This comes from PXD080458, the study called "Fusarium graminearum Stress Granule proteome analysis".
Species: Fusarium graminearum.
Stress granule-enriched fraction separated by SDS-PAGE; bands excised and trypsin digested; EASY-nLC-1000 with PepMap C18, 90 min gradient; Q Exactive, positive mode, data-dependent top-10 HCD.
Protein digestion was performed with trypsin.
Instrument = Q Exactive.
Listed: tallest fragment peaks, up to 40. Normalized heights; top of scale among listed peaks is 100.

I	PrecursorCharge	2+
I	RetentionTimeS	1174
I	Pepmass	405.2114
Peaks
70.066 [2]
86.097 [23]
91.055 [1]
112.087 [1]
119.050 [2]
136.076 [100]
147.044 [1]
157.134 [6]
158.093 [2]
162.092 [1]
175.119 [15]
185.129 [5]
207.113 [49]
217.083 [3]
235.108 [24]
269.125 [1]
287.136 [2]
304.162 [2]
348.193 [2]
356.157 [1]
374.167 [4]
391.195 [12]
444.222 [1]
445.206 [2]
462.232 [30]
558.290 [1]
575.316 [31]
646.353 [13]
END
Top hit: YALASER
Estimated probability: 0.99
Chemical formula: C35H56N10O12
Monoisotopic mass: 808.4079 Da
Error: +0.4 ppm
Explained intensity: 97%
Backbone bonds with an ion: 6 of 6
Neutral mass: 808.408 Da
Residues the ladder does not order: none
Ions assigned:
| m/z | ion |
|---|---|
| 136.076 | Imm-Y |
| 207.113 | a2 |
| 575.316 | y5 |
| 462.232 | y4 |
| 235.108 | b2 |
| 86.097 | Imm-L/I |
| 175.119 | y1 |
| 646.353 | y6 |
| 391.195 | y3 |
| 157.134 | internal AL-CO |
| 185.129 | internal AL |
| 374.167 | y3-NH3 |
| 217.083 | internal SE |
| 445.206 | y4-NH3 |
| 158.093 | y1-NH3 |
| 348.193 | b3 |
| 287.136 | y2-NH3 |
| 304.162 | y2 |
| 444.222 | y4-H2O |
| 558.290 | y5-NH3 |
| 112.087 | Imm-R-NH3 |